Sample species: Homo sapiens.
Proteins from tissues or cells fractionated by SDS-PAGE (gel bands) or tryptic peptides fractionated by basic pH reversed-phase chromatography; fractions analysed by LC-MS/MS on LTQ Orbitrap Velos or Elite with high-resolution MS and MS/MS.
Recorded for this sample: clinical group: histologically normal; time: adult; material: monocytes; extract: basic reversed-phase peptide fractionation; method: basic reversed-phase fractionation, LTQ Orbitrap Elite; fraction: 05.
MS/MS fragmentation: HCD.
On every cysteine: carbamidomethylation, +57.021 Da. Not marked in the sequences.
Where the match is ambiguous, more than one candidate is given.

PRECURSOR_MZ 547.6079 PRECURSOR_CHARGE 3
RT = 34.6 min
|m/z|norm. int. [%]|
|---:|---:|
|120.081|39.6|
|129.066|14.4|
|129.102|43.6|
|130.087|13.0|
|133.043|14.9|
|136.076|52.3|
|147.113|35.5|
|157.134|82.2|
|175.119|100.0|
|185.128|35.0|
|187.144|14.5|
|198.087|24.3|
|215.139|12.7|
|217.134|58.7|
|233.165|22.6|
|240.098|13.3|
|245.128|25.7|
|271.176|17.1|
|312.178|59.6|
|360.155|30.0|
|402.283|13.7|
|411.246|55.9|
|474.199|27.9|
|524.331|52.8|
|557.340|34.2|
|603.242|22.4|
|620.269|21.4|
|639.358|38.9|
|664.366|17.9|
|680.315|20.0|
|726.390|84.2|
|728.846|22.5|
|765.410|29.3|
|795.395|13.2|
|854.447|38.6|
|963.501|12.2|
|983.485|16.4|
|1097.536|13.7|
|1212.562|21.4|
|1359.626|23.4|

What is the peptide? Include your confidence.
LAPFDNEQSDLVHR (99%)

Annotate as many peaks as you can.
y1	175.119
y6	726.390
a2	157.134
y2	312.178
internal-PF-CO	217.134
y3	411.246
y4	524.331
imm F	120.081
y5	639.358
y7	854.447
b2	185.128
internal-PFD	360.155
internal-PFDN	474.199
internal-PF	245.128
y11	1359.626
y12++	728.846
internal-PFDNE	603.242
y10	1212.562
y11++	680.315
y8	983.485
y9	1097.536

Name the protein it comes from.
26S proteasome non-ATPase regulatory subunit 12 (PSMD12, O00232), residues 276 to 289.

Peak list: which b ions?
b2.

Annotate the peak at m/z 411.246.
At m/z 411.246 the ion is y3, which denotes the last 3 residues (VHR), charge 1+.

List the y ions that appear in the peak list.
y1, y2, y3, y4, y5, y6, y7, y8, y9, y10, y11 and y12.